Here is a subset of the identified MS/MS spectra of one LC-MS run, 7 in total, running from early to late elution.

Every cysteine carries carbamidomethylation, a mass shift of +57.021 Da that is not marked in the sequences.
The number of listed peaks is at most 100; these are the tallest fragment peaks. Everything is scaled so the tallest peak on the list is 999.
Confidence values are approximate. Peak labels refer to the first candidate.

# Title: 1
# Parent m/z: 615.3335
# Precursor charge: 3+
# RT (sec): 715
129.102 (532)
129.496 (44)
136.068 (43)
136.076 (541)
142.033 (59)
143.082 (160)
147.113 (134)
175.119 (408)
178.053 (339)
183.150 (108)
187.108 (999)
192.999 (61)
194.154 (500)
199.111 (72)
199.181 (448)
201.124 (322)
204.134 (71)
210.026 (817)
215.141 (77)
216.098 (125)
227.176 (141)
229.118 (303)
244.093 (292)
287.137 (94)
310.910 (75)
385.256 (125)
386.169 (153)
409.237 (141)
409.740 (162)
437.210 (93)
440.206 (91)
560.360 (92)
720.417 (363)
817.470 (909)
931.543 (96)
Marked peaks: y1+ 175.119; y3+ 385.256; y6+ 720.417; y7+ 817.470; y7++ 409.237; b2+ 143.082; b4+ 386.169; internal-ANT 287.137
Candidate sequences:
1. AAQDIANTELPPTHPIR: probable
Error: +10.8 ppm
Neutral mass: 1842.979 Da

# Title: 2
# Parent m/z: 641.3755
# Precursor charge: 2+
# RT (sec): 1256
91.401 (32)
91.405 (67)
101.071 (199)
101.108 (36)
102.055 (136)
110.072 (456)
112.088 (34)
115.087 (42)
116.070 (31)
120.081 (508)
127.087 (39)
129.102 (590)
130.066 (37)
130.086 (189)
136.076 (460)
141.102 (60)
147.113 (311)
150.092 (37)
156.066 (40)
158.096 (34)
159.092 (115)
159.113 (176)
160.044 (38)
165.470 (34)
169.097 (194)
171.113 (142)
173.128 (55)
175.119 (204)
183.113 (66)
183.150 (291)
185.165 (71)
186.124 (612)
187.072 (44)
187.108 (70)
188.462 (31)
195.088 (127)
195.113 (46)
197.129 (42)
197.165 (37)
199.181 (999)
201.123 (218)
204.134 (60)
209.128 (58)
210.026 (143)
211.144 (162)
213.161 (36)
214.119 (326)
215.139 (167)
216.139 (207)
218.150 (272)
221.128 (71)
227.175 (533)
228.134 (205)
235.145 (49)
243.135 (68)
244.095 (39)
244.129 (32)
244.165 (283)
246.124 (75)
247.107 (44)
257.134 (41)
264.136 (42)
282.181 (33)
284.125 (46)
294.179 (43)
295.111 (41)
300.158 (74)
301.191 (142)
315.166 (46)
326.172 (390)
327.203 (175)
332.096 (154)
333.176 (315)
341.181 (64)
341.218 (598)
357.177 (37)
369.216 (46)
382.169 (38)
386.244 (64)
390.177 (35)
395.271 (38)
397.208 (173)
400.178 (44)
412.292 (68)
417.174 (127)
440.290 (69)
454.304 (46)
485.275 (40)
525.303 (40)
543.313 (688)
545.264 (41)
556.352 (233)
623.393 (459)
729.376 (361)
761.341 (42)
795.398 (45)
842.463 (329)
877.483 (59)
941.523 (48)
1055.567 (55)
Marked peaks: y1+ 147.113; y2+ 218.150; y3+ 333.176; y5+ 543.313; y7+ 729.376; y8+ 842.463; y9+ 941.523; y10+ 1055.567; b2+ 227.175; b3+ 341.218; b4+ 440.290; y1-H2O+ 129.102; y1-NH3+ 130.086; y2-NH3+ 201.123; y3-H2O+ 315.166; y5-H2O+ 525.303; a2+ 199.181; a4+ 412.292; internal-GEP 284.125; internal-IGE 300.158; internal-PID 326.172; internal-INV 327.203; internal-IGEP 397.208; immonium K 101.108; immonium E 102.055
Candidate sequences:
1. IINVIGEPIDAK: secure
Error: +1.9 ppm
Protein's organism: Glycine max
Neutral mass: 1280.736 Da

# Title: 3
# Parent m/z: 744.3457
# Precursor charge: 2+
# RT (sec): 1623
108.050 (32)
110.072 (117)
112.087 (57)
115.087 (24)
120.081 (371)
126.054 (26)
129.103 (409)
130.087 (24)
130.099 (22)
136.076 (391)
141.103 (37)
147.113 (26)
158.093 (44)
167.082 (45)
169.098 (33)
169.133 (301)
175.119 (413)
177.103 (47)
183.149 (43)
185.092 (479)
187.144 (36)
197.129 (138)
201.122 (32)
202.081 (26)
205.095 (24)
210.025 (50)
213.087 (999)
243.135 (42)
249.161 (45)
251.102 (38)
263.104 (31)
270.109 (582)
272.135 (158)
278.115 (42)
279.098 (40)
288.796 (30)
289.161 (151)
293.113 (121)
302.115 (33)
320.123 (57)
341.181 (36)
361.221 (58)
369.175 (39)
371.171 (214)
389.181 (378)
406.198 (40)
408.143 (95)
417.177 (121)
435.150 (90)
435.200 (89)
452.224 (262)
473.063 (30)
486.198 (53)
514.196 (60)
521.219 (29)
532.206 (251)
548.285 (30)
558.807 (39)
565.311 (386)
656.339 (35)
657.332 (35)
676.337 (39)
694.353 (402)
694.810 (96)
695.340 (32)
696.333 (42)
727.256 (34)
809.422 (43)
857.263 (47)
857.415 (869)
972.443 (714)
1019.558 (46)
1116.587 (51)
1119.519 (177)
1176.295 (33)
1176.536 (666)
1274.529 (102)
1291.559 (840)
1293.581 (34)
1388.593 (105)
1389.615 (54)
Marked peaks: y1+ 175.119; y2+ 289.161; y3+ 452.224; y4+ 565.311; y5+ 694.353; y6+ 857.415; y7+ 972.443; y8+ 1119.519; y9+ 1176.536; y10+ 1291.559; y11++ 694.810; b2+ 197.129; b4+ 369.175; y1-NH3+ 158.093; y2-NH3+ 272.135; y3-NH3+ 435.200; y4-NH3+ 548.285; y5-H2O+ 676.337; y10-NH3+ 1274.529; a2+ 169.133; a4+ 341.181; internal-GF-CO 177.103; internal-PD-CO 185.092; internal-GF 205.095; internal-PD 213.087; internal-EL 243.135; internal-DY-CO 251.102; internal-FD 263.104; internal-PDG 270.109; internal-YN 278.115; internal-DY 279.098; internal-YE 293.113; internal-DGF 320.123; internal-YEL 406.198; internal-DYE 408.143; internal-PDGF 417.177; internal-DGFD 435.150; internal-PDGFD 532.206; immonium R-NH3 112.087; immonium F 120.081; immonium Y 136.076
Candidate sequences:
1. VPDGFDYELYNR: secure
Error: +2.7 ppm
Neutral mass: 1486.677 Da

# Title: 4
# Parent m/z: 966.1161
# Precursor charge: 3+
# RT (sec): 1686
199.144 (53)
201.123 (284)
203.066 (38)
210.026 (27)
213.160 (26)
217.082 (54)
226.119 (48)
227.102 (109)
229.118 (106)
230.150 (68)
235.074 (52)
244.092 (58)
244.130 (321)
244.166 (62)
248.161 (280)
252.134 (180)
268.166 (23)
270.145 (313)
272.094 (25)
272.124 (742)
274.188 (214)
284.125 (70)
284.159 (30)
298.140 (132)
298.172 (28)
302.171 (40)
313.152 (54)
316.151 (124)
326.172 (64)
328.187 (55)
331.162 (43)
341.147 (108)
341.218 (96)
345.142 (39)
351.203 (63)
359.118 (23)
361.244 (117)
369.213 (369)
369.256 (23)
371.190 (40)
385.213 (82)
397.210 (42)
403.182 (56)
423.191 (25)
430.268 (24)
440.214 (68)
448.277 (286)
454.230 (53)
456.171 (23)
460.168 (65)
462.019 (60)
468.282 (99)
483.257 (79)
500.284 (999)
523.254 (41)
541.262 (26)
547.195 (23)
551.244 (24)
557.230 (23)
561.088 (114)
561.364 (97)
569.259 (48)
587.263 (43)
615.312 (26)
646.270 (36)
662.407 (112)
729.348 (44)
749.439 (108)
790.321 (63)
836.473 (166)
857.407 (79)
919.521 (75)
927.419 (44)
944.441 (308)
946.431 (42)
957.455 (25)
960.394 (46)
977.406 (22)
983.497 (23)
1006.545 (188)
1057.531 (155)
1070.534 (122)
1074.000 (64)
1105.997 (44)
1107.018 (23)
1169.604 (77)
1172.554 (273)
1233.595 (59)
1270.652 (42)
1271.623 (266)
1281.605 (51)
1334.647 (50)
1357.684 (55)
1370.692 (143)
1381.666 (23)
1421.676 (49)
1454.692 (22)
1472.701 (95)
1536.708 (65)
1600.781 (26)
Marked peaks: y2+ 248.161; y3+ 361.244; y4+ 448.277; y5+ 561.364; y6+ 662.407; y7+ 749.439; y8+ 836.473; y9+ 983.497; y10+ 1070.534; y11+ 1233.595; y12+ 1334.647; y13+ 1421.676; y14+ 1536.708; y20++ 1105.997; b3+ 272.124; b4+ 385.213; b6+ 587.263; y2-H2O+ 230.150; y4-H2O+ 430.268; y9-H2O++ 483.257; y10-CH4SO+ 1006.545; y11-CH4SO+ 1169.604; y12-CH4SO+ 1270.652; y13-CH4SO+ 1357.684; y14-CH4SO+ 1472.701; y20-CH4SO++ 1074.000; b6-H2O+ 569.259; a3+ 244.130; internal-STL-H2O 284.159; internal-LDS-H2O 298.140; internal-STL 302.171; internal-DSK-H2O 313.152; internal-LDS 316.151; internal-VLD 328.187; internal-DSK 331.162; internal-TDQ 345.142; internal-DQD 359.118; internal-DSVT 403.182; internal-TDQD 460.168
Candidate sequences:
1. DGVLDSVTDQDSKDSTYSM[+15.9949]SSTLSLTK: secure
Error: +3.0 ppm
Neutral mass: 2895.326 Da

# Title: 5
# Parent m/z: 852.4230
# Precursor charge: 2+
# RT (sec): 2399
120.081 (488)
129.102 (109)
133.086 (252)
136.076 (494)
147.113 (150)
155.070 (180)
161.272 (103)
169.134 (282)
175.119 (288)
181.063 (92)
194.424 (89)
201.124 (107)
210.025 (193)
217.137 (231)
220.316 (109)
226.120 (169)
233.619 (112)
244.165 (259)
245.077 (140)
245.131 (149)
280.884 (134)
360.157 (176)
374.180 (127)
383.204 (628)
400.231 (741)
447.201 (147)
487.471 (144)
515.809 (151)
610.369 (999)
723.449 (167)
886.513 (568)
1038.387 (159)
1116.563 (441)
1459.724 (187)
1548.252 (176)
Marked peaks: y1+ 175.119; y3+ 400.231; y5+ 610.369; y6+ 723.449; y7+ 886.513; y9+ 1116.563; y12+ 1459.724; b2+ 245.131; b3+ 360.157; y3-NH3+ 383.204; a2+ 217.137; internal-PQ 226.120; internal-DE 245.077; immonium Y 136.076
Candidate sequences:
1. LMDEVDDYIPIPQR: secure
Error: +4.6 ppm
Neutral mass: 1702.831 Da

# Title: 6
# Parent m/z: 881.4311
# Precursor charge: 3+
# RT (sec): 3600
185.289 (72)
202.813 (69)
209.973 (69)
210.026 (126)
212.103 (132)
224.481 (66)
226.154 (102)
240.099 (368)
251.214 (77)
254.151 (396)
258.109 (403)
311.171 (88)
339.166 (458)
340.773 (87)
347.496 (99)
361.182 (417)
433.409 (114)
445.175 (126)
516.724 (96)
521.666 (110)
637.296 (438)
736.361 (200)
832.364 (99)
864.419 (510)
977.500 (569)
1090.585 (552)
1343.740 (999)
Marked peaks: y3+ 361.182; y5+ 637.296; y6+ 736.361; y7+ 864.419; y8+ 977.500; y9+ 1090.585; y12+ 1343.740; b2+ 258.109; b2-H2O+ 240.099; b3-H2O+ 339.166; internal-PGV 254.151
Candidate sequences:
1. EQVFSTYSDNQPGVLIQVFEGER: probable
Error: +2.1 ppm
Neutral mass: 2641.271 Da

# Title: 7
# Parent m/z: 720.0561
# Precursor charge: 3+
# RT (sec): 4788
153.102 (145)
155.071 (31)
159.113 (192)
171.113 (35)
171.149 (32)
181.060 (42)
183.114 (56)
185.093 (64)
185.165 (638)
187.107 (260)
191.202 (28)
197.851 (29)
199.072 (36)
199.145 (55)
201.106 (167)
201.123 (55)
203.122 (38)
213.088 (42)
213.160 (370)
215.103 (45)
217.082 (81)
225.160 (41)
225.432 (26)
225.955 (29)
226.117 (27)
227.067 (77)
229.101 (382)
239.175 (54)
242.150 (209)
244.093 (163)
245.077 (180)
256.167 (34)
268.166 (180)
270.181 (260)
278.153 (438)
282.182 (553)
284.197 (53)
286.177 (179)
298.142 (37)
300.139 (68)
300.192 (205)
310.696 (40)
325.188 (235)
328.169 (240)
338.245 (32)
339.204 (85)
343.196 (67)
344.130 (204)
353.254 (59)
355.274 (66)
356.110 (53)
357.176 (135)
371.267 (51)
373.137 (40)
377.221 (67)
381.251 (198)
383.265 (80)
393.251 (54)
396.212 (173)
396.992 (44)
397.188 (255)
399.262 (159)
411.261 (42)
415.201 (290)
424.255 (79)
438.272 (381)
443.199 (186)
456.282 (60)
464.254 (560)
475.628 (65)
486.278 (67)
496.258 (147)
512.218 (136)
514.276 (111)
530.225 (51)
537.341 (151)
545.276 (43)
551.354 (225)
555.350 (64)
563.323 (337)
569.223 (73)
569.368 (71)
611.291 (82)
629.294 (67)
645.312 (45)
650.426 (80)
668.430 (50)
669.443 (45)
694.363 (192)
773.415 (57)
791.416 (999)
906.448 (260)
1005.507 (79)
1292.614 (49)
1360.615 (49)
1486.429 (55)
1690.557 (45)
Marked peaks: y2+ 278.153; y3+ 377.221; y4+ 464.254; y5+ 563.323; y6+ 694.363; y7+ 791.416; y7++ 396.212; y8+ 906.448; y9+ 1005.507; b2+ 213.160; b3+ 300.192; b4+ 399.262; b6+ 555.350; b7+ 668.430; y12-NH3+ 1360.615; b3-H2O+ 282.182; b4-H2O+ 381.251; b6-H2O+ 537.341; b7-H2O+ 650.426; a2+ 185.165; a4+ 371.267; internal-SV-CO 159.113; internal-GL 171.113; internal-VV-CO 171.149; internal-LS-H2O 183.114; internal-DP-CO 185.093; internal-SV 187.107; internal-VV 199.145; internal-PM-CO 201.106; internal-LS 201.123; internal-DP 213.088; internal-VD 215.103; internal-DE-CO 217.082; internal-DE-H2O 227.067; internal-PM 229.101; internal-LQ 242.150; internal-QD 244.093; internal-DE 245.077; internal-VVG 256.167; internal-SVV-H2O 268.166; internal-VGL 270.181; internal-GLL 284.197; internal-SVV 286.177; internal-PMV 328.169; internal-SVVG 343.196; internal-DPM 344.130; internal-LQD 357.176; internal-QDE 373.137; internal-VGLL 383.265; internal-PMVS 415.201; internal-VDPM 443.199; internal-PMVSVM 645.312
Candidate sequences:
1. VLSVVGLLQDEVDPMVSVMK: secure
Error: +1.8 ppm
Neutral mass: 2157.146 Da

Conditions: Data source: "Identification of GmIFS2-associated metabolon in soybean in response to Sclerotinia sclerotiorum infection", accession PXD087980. Origin (species): Glycine max. Experimental condition: strain: Williams 82; material: stem; genotype: GmIFS2-YFP transgenic; treatment: Sclerotinia sclerotiorum infection; extract: anti-GFP co-immunoprecipitation. Proteins were subjected to digestion with trypsin. Spectrometer: Q Exactive.